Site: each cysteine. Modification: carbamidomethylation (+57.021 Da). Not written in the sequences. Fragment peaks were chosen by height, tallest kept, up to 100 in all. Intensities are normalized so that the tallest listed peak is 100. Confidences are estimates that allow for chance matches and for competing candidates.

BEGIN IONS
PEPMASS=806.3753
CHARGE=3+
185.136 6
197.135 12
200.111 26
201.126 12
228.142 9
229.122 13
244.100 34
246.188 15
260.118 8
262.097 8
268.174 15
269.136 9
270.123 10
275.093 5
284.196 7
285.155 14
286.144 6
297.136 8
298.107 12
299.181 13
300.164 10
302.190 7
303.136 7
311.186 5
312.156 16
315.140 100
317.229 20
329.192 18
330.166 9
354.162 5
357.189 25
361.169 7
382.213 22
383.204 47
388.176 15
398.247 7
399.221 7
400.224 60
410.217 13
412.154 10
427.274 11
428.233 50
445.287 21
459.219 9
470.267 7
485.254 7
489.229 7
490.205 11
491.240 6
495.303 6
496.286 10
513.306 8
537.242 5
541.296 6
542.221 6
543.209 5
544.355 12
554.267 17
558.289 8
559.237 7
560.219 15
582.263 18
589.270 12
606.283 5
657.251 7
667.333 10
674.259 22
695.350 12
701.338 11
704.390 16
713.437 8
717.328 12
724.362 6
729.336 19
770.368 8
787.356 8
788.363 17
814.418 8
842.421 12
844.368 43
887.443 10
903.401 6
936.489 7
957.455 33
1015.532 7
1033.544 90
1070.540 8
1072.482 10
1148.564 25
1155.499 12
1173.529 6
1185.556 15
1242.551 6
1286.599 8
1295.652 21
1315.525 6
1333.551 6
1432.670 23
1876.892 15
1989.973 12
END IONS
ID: AGADIIGINCHFDPMTCVQAVK (firm, 99%)
PTMs: only the fixed ones | Formula: C103H165N29O32S3 | Calculated monoisotopic mass: 2416.1338 Da | Bonds covered: 14 of 21 | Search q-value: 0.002 | Precursor neutral mass: 2416.104 Da
Explained peaks:
* 200.111 = b3
* 244.100 = internal-GAD
* 246.188 = y2
* 297.136 = b4-H2O
* 299.181 = internal-VQA
* 300.164 = internal-ADI
* 315.140 = b4
* 317.229 = y3
* 357.189 = internal-GADI
* 388.176 = internal-INC
* 398.247 = internal-IGIN
* 400.224 = a5
* 410.217 = b5-H2O
* 412.154 = internal-NCH
* 427.274 = y4-H2O
* 428.233 = b5
* 445.287 = y4
* 459.219 = internal-CVQA
* 489.229 = internal-TCVQ
* 541.296 = b6
* 544.355 = y5
* 704.390 = y6
* 717.328 = internal-PMTCVQ
* 788.363 = y13-NH3²⁺
* 936.489 = y8
* 1015.532 = y9-H2O
* 1033.544 = y9
* 1148.564 = y10
* 1295.652 = y11
* 1432.670 = y12
* 1876.892 = y16
* 1989.973 = y17

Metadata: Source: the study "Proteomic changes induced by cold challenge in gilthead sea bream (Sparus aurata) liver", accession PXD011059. The sample under study is from Sparus aurata. Experimental condition: material: liver (pool of three fish); time: t1 (end of 4-week cooling to 11 °C); medium: experimental feed formulation; setting: recirculating aquaculture system tanks; extract: urea/thiourea/CHAPS protein extract, filter-aided tryptic digest. The peptides result from digestion with trypsin. The experiment used Q-Tof Ultima as its mass spectrometer.